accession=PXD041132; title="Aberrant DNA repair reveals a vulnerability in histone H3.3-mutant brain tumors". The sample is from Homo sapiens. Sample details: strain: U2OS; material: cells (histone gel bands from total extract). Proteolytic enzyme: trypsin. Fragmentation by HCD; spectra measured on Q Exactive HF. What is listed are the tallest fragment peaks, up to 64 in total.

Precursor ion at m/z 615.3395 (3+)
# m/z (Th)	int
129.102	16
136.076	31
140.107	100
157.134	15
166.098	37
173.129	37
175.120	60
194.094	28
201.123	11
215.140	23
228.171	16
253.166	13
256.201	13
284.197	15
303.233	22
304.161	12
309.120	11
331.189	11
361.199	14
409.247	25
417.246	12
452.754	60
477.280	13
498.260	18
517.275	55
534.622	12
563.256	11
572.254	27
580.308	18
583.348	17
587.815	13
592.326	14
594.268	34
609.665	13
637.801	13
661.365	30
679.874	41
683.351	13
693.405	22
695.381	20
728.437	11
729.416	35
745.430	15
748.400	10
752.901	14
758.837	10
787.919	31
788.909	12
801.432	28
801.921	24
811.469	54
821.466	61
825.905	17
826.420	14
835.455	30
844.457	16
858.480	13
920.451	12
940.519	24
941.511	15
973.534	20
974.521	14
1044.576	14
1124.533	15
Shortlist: {"LREALLDESRPLFER": "confident"}
Modifications: none | Error: +0.8 ppm | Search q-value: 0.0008 | Source protein: Deoxyhypusine hydroxylase (DOHH, Q9BU89) | Protein positions: 161-175 | Residues the ladder does not order: L1-R2, E3-L5, L6-D7, S9-R10, P11-F13
Peak annotations:
175.120: y1
253.166: b2-NH3
304.161: y2
331.189: y5 2+
452.754: y7 2+
517.275: y8 2+
583.348: b5
592.326: b10 2+
609.665: precursor-NH3 3+
661.365: y5
787.919: y13 2+
811.469: b7
835.455: b14 2+
940.519: b8